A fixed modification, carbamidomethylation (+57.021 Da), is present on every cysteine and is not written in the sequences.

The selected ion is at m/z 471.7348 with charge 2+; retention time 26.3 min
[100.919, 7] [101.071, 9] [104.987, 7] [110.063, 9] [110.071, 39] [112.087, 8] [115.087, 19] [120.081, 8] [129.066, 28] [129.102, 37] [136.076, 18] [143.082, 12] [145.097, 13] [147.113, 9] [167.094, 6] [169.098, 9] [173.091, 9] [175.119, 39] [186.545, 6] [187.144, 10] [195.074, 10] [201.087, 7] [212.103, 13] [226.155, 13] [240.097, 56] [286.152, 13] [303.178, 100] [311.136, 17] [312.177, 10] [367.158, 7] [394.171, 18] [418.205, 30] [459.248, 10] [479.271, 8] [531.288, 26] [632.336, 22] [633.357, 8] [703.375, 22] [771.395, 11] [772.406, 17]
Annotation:
m/z 303.178: y_2
m/z 240.097: b_2
m/z 175.119: y_1
m/z 418.205: y_3
m/z 531.288: y_4
m/z 703.375: y_6
m/z 632.336: y_5
m/z 394.171: b_4-H2O
m/z 311.136: b_3
m/z 212.103: a_2
m/z 145.097: int(AT-CO)
m/z 286.152: y_2-NH3
m/z 173.091: int(AT)
m/z 101.071: Q immonium
m/z 112.087: R-NH3 immonium
Candidates, best first:
1. [-17.0265]-QQATLDQR (prob. 0.99)
PTMs: cyclisation to pyroglutamate on the N-terminus
Formula: C38H63N13O15
Theoretical neutral mass: 941.4567 Da
Error: -1.7 ppm
Intensity explained: 55%
Backbone bonds with an ion: 6 of 7
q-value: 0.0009
Order not fixed by the main ion series: Q1-Q2

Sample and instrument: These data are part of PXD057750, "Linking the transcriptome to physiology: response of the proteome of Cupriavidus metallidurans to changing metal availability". The analysed material came from Cupriavidus metallidurans CH34. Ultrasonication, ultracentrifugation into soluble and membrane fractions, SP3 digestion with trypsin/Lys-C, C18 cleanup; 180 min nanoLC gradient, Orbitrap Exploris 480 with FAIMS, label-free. Experimental condition: medium: Tris-buffered mineral salt medium with sodium gluconate. Protease for the digest: trypsin. The mass spectrometer used was Orbitrap Exploris 480, with HCD as the fragmentation method.